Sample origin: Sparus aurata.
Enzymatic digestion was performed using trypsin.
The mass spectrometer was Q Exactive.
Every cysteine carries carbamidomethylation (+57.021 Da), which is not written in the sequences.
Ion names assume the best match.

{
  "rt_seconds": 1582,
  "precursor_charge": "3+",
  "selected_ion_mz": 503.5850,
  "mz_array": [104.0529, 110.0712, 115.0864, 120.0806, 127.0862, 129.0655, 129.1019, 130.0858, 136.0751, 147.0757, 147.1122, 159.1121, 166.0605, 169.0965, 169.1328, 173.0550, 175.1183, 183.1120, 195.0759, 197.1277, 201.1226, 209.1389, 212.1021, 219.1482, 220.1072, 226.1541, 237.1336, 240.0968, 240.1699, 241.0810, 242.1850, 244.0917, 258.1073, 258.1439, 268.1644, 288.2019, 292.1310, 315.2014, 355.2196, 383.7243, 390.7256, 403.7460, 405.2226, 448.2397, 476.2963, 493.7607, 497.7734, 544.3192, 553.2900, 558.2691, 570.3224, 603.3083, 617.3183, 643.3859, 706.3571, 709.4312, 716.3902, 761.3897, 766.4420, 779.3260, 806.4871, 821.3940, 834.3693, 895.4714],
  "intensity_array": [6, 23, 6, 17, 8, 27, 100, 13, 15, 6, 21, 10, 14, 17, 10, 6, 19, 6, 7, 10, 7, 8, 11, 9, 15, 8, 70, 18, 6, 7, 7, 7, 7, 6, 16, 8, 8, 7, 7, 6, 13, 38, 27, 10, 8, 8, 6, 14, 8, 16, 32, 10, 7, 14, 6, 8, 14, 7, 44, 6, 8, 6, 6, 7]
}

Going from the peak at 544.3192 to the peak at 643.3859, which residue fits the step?
For a gap of 99.0667, the match is valine (V), with residue mass 99.0684.

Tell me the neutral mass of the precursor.
From (m/z − 1.00728) × 3 we get 1507.733 Da.

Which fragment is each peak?
175.1183  y1 +R
288.2019  y2 +L
544.3192  y4 +QQ
643.3859  y5 +V
390.7256  y6^2 +H
895.4714  y7 +D
448.2397  y7^2
497.7734  y8^2 +V
258.1073  b2 +EQ
553.2900  y9-17^2
617.3183  y10-18^2
240.0968  b2-18
241.0810  b2-17
110.0712  imm(H)

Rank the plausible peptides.
1) EQEQVDHVQQLR | 99%

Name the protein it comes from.
GRIP and coiled-coil domain-containing protein 1 (GCC1, A0A671UDI2), residues 242 to 253.

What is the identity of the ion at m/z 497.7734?
The signal at m/z 497.7734 corresponds to y8^2, namely the last 8 residues (VDHVQQLR), charge 2+.

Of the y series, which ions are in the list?
y1, y2, y4, y5, y6, y7 and y8.

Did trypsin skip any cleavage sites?
No, none.